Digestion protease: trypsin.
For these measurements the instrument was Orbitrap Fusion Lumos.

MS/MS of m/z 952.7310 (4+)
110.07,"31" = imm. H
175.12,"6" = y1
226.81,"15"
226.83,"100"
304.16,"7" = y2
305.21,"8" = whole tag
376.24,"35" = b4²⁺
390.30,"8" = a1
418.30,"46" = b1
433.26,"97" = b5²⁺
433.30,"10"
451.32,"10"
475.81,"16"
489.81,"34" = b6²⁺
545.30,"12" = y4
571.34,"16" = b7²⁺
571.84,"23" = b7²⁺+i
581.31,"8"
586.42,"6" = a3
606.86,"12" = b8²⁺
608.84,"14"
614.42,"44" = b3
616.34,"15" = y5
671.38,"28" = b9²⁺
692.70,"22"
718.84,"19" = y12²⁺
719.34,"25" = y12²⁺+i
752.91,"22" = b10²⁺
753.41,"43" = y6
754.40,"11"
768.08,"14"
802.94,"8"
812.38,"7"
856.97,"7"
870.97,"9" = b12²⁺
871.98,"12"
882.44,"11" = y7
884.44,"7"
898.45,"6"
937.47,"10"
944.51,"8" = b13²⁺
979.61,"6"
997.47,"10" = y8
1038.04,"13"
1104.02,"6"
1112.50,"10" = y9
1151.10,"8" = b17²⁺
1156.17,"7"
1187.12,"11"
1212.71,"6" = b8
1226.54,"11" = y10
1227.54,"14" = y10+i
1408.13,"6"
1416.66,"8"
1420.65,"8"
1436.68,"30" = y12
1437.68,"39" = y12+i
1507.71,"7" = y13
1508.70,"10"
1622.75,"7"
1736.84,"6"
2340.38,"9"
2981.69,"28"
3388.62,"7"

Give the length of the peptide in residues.
30 amino acid residues.

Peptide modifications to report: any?
Yes. Modification entry: a TMTpro tag on the N-terminus.

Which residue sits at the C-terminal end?
Residue: arginine (R).

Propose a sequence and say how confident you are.
1) (tmtpro)-LPVHNIYAEYVHFADLNAPLNDDEHAQLER, probability 99%